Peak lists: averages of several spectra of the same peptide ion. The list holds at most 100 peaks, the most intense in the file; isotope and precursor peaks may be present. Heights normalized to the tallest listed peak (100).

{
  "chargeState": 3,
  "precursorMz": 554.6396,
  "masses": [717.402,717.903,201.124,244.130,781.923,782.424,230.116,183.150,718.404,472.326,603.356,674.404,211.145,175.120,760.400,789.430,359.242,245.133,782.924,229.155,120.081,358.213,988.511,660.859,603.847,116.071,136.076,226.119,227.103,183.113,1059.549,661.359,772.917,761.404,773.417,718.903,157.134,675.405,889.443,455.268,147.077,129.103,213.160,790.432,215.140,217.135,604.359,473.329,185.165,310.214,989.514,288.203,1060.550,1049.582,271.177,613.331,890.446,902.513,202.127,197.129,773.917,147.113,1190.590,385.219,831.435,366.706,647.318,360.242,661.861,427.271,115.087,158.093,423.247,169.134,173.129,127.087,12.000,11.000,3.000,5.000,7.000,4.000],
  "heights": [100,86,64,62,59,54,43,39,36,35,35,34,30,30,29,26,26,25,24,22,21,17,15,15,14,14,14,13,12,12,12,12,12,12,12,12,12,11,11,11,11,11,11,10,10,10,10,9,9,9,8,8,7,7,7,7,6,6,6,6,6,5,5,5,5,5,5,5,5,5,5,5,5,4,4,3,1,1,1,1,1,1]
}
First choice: VELDRFIDAMLAIR
How sure: very high, 99%
Molecular formula: C74H124N20O21S; Protein's organism: Escherichia coli; Stretches of unproven order: D4-R5
Annotation: y(1) +R (175.120), y(2) +I (288.203), y(3) +A (359.242), y(4) +L (472.326), y(6) +AM (674.404), y(7) +D (789.430), y(8) +I (902.513), y(9) +F (1049.582), y(11)++ +DR (660.859), y(12)++ +L (717.402), y(13)++ +E (781.923), b(5) (613.331), b(6) +F (760.400), b(8) +ID (988.511), b(9) +A (1059.549), b(10) +M (1190.590), y(1)-NH3 (158.093), y(2)-NH3 (271.177), y(13)-H2O++ (772.917), a(2) (201.124), internal ML-CO (217.135), internal ML (245.133), internal LDR (385.219), immonium F (120.081), a(2) isotope (202.127), y(3) isotope (360.242), y(4) isotope (473.329), y(11)++ isotope (661.359), y(11)++ 2nd isotope (661.861), y(6) isotope (675.405), y(12)++ isotope (717.903), y(12)++ 2nd isotope (718.404), y(12)++ 3rd isotope (718.903), b(6) isotope (761.404), y(13)-H2O++ isotope (773.417), y(13)-H2O++ 2nd isotope (773.917), y(13)++ isotope (782.424), y(13)++ 2nd isotope (782.924), y(7) isotope (790.432), b(8) isotope (989.514), b(9) isotope (1060.550)

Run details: Sample from Escherichia coli. Peptides were fragmented with HCD.